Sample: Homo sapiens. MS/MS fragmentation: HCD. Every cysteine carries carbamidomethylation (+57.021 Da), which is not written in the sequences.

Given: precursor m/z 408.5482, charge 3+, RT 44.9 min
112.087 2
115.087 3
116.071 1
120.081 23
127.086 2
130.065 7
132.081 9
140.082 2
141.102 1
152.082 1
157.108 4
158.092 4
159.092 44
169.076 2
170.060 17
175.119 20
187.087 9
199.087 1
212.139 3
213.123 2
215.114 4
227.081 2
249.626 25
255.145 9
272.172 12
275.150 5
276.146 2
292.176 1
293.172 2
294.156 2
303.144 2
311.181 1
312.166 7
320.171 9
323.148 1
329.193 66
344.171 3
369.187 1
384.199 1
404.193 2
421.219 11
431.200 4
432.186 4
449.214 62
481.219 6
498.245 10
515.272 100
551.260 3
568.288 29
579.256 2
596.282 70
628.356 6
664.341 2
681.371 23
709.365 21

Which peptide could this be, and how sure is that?
RYEFLWGPR
Chance of being right: 0.99

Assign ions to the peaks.
112.087 imm R-NH3, 120.081 imm F, 157.108 y1-H2O+, 158.092 y1-NH3+, 159.092 imm W, 175.119 y1+, 249.626 y4-NH3++, 255.145 y2-NH3+, 272.172 y2+, 292.176 a2+, 303.144 b2-NH3+, 311.181 y3-H2O+, 312.166 y3-NH3+, 320.171 b2+, 329.193 y3+, 421.219 a3+, 431.200 b3-H2O+, 432.186 b3-NH3+, 449.214 b3+, 498.245 y4-NH3+, 515.272 y4+, 568.288 a4+, 579.256 b4-NH3+, 596.282 b4+, 628.356 y5+, 681.371 a5+, 709.365 b5+

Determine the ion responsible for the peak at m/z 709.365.
Assignment for m/z 709.365: b5+, i.e. the first 5 residues (RYEFL), charge 1+.